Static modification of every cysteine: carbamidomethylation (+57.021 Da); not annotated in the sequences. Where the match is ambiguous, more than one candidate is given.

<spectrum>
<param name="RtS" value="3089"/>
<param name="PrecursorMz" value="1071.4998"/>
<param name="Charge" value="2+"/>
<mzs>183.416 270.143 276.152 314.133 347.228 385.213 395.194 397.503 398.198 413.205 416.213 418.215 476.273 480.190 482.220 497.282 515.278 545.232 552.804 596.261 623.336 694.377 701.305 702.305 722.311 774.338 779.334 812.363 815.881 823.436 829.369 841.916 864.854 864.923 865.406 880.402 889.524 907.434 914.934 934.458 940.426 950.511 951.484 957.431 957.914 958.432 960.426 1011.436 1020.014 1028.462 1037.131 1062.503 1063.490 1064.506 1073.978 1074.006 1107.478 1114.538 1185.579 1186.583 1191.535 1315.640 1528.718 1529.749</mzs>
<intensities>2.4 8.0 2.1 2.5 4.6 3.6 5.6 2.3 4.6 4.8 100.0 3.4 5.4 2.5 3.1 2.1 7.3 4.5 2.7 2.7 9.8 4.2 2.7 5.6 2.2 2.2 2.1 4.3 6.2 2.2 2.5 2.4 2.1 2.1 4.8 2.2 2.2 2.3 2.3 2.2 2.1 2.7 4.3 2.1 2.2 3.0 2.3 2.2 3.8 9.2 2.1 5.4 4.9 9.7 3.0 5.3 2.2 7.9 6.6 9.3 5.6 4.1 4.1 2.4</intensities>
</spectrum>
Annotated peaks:
347.23 y3
476.27 y4
623.34 y5
694.38 y6
951.48 y8
1114.54 y9
1185.58 y10
1528.72 y13
865.41 y15++
914.93 y16++
314.13 b3
413.21 b4
701.31 b7
829.37 b8
957.43 b9
1028.46 b10
1191.54 b11
934.46 y8-NH3
395.19 b4-H2O
482.22 b5-H2O
596.26 b6-H2O
1011.44 b10-NH3
1062.50 precursor-H2O++
1186.58 y10 isotope
Candidates:
1) [-17.0265]-QTTVSNSQQAYQEAFEISK | very strong, 99%
Modified residues: cyclisation to pyroglutamate on the N-terminus; Precursor error: -2.9 ppm; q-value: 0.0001; Source protein: 14-3-3 protein beta/alpha (YWHAB, P31946); Position in protein: 141-159; Species: Homo sapiens; Neutral mass: 2140.985 Da

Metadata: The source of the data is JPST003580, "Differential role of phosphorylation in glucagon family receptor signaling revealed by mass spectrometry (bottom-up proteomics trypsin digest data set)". Taxon: Homo sapiens. Sample details: strain: FreeStyle 293-F; material: cells; treatment: vehicle (DMSO); time: 10 min. Peptides were produced with trypsin as the protease.